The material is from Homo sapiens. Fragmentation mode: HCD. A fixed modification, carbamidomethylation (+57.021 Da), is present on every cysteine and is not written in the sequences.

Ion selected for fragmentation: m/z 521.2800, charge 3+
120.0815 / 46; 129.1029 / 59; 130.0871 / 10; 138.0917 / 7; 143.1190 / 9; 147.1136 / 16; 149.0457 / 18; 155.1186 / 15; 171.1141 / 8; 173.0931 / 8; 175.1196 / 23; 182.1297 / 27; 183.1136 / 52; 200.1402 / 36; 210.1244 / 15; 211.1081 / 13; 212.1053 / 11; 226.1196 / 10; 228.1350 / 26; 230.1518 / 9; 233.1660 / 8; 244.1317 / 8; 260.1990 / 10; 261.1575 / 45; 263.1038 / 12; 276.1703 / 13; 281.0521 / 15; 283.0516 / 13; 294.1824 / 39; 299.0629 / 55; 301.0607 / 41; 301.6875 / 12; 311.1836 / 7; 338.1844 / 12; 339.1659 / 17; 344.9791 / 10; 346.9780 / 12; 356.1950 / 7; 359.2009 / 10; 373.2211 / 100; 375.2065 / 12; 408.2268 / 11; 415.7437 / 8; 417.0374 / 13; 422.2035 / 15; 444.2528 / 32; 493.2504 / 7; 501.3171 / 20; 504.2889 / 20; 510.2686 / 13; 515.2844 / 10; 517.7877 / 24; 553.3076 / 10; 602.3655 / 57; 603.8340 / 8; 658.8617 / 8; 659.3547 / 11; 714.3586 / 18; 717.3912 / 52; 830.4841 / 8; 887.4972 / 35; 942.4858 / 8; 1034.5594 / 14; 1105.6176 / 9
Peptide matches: {"QVQTAFGLDTKPTR": "90%"}
Elemental formula: C68H112N20O22
Calculated monoisotopic mass: 1560.8260 Da
Matched intensity: 55%
Cleavages seen: 12 of 13
Taxon: Homo sapiens
Precursor neutral mass: 1560.818 Da
Fragment assignments:
mz,ion
175.1196,y1
276.1703,y2
373.2211,y3
501.3171,y4
602.3655,y5
301.6875,y5^2
717.3912,y6
359.2009,y6^2
830.4841,y7
415.7437,y7^2
887.4972,y8
444.2528,y8^2
1034.5594,y9
517.7877,y9^2
1105.6176,y10
553.3076,y10^2
603.8340,y11^2
228.1350,b2
356.1950,b3
658.8617,y12-18^2
659.3547,y12-17^2
210.1244,b2-18
211.1081,b2-17
338.1844,b3-18
339.1659,b3-17
510.2686,b5-18
714.3586,b7-18
942.4858,b9-18
200.1402,a2
515.2844,precursor-18^3
143.1190,GL-28 internal
171.1141,GL internal
173.0931,TA internal
230.1518,TK internal
120.0815,Imm-F